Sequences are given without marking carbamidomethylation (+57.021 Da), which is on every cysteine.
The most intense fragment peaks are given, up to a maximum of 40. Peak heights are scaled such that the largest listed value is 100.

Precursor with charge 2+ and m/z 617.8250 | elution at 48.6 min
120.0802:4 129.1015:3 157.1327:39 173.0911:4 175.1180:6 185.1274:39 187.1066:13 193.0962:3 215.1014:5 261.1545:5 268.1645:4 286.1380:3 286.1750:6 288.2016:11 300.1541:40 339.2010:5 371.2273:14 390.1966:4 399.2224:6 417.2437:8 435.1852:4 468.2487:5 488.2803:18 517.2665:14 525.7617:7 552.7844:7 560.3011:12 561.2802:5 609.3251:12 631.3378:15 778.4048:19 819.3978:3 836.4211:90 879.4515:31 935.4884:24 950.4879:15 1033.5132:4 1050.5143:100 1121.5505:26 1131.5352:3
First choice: unassigned

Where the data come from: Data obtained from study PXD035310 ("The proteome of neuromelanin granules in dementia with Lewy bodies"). The biological material was derived from Homo sapiens. Protease used: trypsin. The spectra come from Orbitrap Fusion Lumos, and fragmentation was by HCD.